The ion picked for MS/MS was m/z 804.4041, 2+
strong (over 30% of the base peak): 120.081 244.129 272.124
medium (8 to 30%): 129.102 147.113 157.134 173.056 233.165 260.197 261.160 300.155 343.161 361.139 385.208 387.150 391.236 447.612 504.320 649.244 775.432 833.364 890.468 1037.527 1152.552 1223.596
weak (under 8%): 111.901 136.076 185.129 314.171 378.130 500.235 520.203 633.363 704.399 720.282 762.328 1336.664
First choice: DGVIADFDAAELMLK
Estimated confidence: near certain
Mods: none
Formula: C71H114N16O24S
Precursor error: +1.5 ppm
Intensity explained: 80%
Bond coverage: 13 of 14
Measured neutral mass: 1606.794 Da
Ions assigned: F immonium (120.081), y1-H2O (129.102), y1 (147.113), int IA-CO (157.134), b2 (173.056), int IA (185.129), a3 (244.129), y2 (260.197), b3 (272.124), int IAD (300.155), int AEL (314.171), int DFD (378.130), b4 (385.208), int DAAE (387.150), y3 (391.236), y4 (504.320), y5 (633.363), y6 (704.399), y7 (775.432), b8 (833.364), y8 (890.468), y9 (1037.527), y10 (1152.552), y11 (1223.596), y12 (1336.664)

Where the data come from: Sampled organism(s): Synechococcus elongatus PCC 7942 = FACHB-805. Sample details: strain: PCC 7942; material: isolated thylakoid membranes; genotype: wild type; medium: BG11; treatment: growth light (40 µmol photons m-2 s-1); time: 14 days. The proteins were cleaved with trypsin. Instrument: Q Exactive.